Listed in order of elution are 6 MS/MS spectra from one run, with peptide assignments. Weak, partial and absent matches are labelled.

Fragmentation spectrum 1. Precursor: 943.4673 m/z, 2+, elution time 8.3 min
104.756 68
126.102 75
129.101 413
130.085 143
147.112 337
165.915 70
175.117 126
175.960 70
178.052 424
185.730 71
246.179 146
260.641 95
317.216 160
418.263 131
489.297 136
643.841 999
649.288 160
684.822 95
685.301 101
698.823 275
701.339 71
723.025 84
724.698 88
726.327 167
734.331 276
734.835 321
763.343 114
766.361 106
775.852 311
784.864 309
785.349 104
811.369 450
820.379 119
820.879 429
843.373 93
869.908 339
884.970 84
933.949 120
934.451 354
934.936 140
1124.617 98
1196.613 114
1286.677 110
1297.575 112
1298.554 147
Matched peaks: 811.369 b(15)-H2O²⁺, 820.879 b(15)²⁺ M+1, 129.101 y(1)-H2O, 934.451 precursor-NH3²⁺, 869.908 b(16)²⁺, 147.112 y(1), 734.835 b(13)²⁺ M+1, 775.852 b(14)-H2O²⁺, 784.864 b(14)²⁺, 734.331 b(13)²⁺, 698.823 b(12)²⁺, 649.288 b(11)²⁺, 317.216 y(3), 246.179 y(2), 130.085 y(1)-NH3, 489.297 y(5), 418.263 y(4), 933.949 precursor-H2O²⁺, 820.379 b(15)²⁺, 1297.575 b(11), 1124.617 y(10)
Putative peptide: VTGNC[Carbamidomethyl]TQHQRDVATAVK selected as M+1 [very likely]
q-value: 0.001
Source protein: Small ribosomal subunit protein bS18A (rpsR1, P66470)
Species: Streptomyces coelicolor

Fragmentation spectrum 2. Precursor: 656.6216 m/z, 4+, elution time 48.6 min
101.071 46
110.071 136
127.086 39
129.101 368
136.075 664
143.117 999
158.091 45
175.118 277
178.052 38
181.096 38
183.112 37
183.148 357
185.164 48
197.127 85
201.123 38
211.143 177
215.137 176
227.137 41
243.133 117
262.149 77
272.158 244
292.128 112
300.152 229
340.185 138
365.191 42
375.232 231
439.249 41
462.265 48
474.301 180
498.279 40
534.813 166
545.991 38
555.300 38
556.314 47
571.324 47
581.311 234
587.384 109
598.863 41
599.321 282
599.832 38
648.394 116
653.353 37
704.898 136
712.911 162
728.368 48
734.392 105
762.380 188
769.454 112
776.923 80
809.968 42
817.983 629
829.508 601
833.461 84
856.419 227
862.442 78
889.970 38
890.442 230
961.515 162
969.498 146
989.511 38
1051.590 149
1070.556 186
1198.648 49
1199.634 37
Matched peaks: 136.075 imm(Y), 817.983 y(15)²⁺, 599.321 b(6), 175.118 y(1), 581.311 b(6)-H2O, 890.442 b(8), 762.380 b(7), 534.813 y(10)²⁺, 961.515 a(9), 712.911 y(13)²⁺, 1051.590 y(10)-NH3, 340.185 int(PIE), 648.394 y(12)²⁺, 769.454 y(14)²⁺, 734.392 a(7), 862.442 a(8), 571.324 a(6), 101.071 imm(Q), 158.091 y(1)-NH3, 439.249 int(VPIE), 598.863 y(11)²⁺, 498.279 b(5), 989.511 b(9), 1199.634 b(11)
Putative peptide: [Carbamidomethyl]-RVGGATYQVPIEVKPGRANTLALR [long shot]

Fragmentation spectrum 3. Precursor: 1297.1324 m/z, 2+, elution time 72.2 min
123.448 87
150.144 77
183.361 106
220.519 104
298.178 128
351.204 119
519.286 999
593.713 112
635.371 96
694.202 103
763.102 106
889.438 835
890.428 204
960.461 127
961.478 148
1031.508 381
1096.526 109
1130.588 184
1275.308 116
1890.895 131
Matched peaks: 519.286 y(5), 889.438 y(9), 1031.508 y(11), 1130.588 y(12), 961.478 y(19)²⁺, 960.461 y(10), 351.204 y(3)
Putative peptide: GALEEN[Deamidated]GALEYTTIVAAPASDPAGFK [toss-up]

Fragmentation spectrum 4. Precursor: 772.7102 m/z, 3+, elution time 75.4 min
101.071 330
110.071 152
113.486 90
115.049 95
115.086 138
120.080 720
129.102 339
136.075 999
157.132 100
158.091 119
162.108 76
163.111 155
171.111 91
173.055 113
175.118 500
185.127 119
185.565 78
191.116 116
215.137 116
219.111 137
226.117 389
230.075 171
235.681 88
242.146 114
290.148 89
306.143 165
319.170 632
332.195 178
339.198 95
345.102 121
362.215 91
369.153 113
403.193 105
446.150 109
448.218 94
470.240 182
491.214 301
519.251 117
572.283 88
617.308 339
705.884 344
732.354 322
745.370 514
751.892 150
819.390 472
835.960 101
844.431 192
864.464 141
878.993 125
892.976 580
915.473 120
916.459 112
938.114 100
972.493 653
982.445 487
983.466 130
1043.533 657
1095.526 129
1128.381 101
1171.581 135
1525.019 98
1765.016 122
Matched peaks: 136.075 imm(Y), 120.080 imm(F), 319.170 y(3), 175.118 y(1), 982.445 y(10), 819.390 y(9), 101.071 imm(Q), 732.354 y(8), 491.214 y(5), 230.075 int(GDG), 306.143 b(3), 115.086 a(2), 1095.526 y(11), 158.091 y(1)-NH3, 519.251 b(6), 242.146 int(GAI), 339.198 int(PQI), 448.218 b(5), 290.148 int(AAF)
Putative peptide: AAYAAAFSEPQILYSGAIGDGSR selected as M+1 [very likely]
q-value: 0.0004
Source protein: UPF0182 protein SCO5204 (SCO5204, Q9FCI4)
Species: Streptomyces coelicolor

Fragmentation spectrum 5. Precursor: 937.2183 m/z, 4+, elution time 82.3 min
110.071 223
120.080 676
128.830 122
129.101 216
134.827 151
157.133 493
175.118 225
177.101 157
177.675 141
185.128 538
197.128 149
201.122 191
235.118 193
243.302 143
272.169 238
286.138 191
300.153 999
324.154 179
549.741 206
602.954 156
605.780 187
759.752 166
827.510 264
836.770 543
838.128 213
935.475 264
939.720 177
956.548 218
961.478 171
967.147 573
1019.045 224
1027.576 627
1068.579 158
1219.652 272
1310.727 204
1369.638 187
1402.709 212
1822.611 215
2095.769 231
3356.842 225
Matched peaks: 300.153 b(3), 120.080 imm(F), 1027.576 y(10), 967.147 y(27)³⁺, 185.128 b(2), 157.133 a(2), 827.510 y(8), 272.169 y(2), 175.118 y(1), 1019.045 y(19)²⁺, 110.071 imm(H), 956.548 y(9), 235.118 int(PH), 286.138 int(DLG), 324.154 int(PPE)
Putative peptide: ALDLGFNDPPETYSTSPHLYTDLGIAEGTKGVLPR selected as M+1 [likely]; else ALDLGFN[Deamidated]DPPETYSTSPHLYTDLGIAEGTKGVLPR [long shot]
A deamidated peptide is hard to tell from a heavier isotope of the unmodified one.
Source protein: RNA helicase (SCO5166, Q9FBJ2)
Species: Streptomyces coelicolor

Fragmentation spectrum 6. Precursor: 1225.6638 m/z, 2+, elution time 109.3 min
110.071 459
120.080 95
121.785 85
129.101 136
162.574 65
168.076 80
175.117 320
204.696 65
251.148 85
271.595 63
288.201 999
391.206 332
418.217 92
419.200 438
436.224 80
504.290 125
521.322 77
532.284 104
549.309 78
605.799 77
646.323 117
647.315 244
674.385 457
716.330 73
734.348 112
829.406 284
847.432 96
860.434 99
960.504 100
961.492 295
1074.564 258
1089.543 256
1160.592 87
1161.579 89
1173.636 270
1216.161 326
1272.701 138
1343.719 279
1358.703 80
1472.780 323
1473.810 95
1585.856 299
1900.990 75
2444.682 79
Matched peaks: 288.201 y(2), 110.071 imm(H), 674.385 y(6), 419.200 b(4)-NH3, 1216.161 precursor-H2O²⁺, 1472.780 y(14), 175.117 y(1), 1585.856 y(15), 961.492 y(9), 1343.719 y(13), 1173.636 y(11), 1074.564 y(10), 1089.543 b(10)-NH3, 647.315 b(6)-NH3, 1272.701 y(12), 646.323 b(6)-H2O, 734.348 b(7)-NH3, 532.284 b(5)-NH3, 960.504 b(9)-NH3, 860.434 y(8), 847.432 b(8)-NH3, 418.217 b(4)-H2O, 1160.592 b(11)-NH3, 251.148 int(LH), 168.076 b(2)-H2O, 1358.703 b(13)-NH3, 436.224 b(4), 549.309 b(5), 1900.990 y(18)
Putative peptide: QGLHIDSLLEAVVLTADASLDLR selected as M+1 [near certain]
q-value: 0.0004
Source protein: Translation initiation factor IF-2 (infB, Q8CJQ8)
Species: Streptomyces coelicolor

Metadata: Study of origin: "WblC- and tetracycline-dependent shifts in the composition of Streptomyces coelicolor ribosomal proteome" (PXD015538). The analysed material came from Streptomyces coelicolor A3(2). YEME cultures treated with 0.25 µg/ml tetracycline for 2 h; 70S ribosomes purified by sucrose gradient, urea denatured, reduced, alkylated, trypsin digested, C18 cleaned; nanoLC C18 100 min gradient, Q Exactive HCD, label-free quantification in MaxQuant. Sample details: strain: A3(2); material: 70S ribosome fraction; genotype: wild type; treatment: untreated. The digesting enzyme was trypsin. Which instrument and fragmentation? Q Exactive and HCD.